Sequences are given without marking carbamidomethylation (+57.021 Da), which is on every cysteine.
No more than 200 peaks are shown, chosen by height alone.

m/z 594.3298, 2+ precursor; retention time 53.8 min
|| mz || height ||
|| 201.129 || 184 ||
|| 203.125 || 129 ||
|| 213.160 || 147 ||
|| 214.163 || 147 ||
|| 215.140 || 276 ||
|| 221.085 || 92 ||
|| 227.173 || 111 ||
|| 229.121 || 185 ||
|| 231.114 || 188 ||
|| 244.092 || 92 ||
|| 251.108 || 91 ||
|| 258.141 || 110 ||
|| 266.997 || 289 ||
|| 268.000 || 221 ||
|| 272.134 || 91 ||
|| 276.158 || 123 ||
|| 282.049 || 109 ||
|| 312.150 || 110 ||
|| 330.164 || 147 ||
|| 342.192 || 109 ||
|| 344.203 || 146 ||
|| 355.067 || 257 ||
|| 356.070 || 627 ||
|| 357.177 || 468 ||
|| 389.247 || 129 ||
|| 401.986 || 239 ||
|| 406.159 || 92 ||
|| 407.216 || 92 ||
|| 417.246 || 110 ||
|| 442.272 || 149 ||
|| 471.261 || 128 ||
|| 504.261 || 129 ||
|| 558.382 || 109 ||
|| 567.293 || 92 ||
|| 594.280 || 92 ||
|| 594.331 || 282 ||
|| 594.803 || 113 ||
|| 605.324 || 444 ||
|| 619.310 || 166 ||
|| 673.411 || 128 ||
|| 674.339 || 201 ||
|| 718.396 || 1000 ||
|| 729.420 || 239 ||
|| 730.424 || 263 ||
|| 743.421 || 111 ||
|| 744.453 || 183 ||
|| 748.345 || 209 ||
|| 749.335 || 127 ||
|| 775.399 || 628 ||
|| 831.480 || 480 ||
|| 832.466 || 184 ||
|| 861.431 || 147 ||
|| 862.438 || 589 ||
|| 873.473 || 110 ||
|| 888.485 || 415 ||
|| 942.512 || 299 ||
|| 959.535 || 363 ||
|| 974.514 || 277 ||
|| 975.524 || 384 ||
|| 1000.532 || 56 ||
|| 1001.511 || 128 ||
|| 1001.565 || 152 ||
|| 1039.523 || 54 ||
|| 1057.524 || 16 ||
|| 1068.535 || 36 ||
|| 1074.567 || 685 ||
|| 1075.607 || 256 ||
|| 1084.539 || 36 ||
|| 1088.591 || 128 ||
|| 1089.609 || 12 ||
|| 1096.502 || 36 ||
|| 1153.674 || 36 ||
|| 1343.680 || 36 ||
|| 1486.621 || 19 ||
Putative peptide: IDQILTDIEK [firm, 99%]
Elemental formula: C52H90N12O19; Cleavages seen: 8 of 9; Stretches of unproven order: E9-K10
Labelled peaks: 229.121 = b2, 258.141 = y2-H2O, 276.158 = y2, 330.164 = internal-LTD, 357.177 = b3, 389.247 = y3, 471.261 = y8-H2O^2, 504.261 = y4, 594.331 = p^2, 605.324 = y5, 718.396 = y6, 831.480 = y7, 942.512 = y8-NH3, 959.535 = y8, 1057.524 = y9-NH3, 1074.567 = y9

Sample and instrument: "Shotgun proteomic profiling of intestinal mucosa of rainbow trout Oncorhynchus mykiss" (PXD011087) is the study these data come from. Organism of origin: Oncorhynchus mykiss. Sample details: material: posterior intestinal mucosa; treatment: Yersinia ruckeri biotype 2 (A7959-11) bath exposure; time: 3 days post exposure; extract: FASP tryptic digest. The enzyme used for digestion was trypsin. Mass spectrometer: TripleTOF 5600.